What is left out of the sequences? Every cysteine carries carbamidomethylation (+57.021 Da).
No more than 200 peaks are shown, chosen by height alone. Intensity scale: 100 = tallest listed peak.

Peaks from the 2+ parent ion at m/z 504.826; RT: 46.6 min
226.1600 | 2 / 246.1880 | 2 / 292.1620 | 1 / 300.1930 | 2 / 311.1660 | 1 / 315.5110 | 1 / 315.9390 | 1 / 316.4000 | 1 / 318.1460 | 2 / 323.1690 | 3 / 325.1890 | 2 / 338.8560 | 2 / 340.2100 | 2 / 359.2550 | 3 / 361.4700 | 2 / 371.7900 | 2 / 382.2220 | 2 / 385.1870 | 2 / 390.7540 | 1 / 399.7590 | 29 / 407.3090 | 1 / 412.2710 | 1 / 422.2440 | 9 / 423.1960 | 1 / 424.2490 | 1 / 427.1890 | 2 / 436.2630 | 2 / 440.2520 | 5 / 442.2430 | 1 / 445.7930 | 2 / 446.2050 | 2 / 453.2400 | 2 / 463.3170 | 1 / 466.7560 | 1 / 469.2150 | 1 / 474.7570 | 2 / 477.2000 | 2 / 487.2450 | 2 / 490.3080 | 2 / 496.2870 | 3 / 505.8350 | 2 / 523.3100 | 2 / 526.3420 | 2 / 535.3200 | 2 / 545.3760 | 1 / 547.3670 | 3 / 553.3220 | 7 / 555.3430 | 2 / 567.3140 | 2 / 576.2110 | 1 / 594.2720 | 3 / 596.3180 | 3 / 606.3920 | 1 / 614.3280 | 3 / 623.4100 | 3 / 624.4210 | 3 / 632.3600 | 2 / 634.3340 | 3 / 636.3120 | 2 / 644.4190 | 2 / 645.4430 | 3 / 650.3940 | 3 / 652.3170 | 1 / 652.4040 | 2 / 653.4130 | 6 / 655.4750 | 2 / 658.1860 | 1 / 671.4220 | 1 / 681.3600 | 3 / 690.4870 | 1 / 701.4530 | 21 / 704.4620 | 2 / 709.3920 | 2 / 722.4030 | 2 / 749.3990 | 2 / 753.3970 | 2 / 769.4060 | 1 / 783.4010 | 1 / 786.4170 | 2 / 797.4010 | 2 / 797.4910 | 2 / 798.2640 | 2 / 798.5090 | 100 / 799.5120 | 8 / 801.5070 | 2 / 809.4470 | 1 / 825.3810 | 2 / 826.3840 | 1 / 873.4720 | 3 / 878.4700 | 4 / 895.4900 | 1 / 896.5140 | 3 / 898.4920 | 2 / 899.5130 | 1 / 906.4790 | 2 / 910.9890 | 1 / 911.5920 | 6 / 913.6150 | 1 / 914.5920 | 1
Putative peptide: PLPGVSVLVK
Conf.: 95%
Close rivals: nothing close
Mods: none
Calculated mass: 1007.6379 Da
Bonds covered: 5 of 9
Peptide ends: one end was not made by the enzyme
Marked peaks: 300.19 [int. SVL], 390.75 [y8-H2O++], 399.76 [y8++], 440.25 [int. PGVSV], 545.38 [y5], 650.39 [b7], 701.45 [y7], 798.51 [y8], 799.51 [y8 isotope], 911.59 [y9]

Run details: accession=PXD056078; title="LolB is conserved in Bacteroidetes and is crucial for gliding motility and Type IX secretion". Species: Flavobacterium johnsoniae. Protease for the digest: trypsin. Tandem mass spectra were obtained on timsTOF Pro.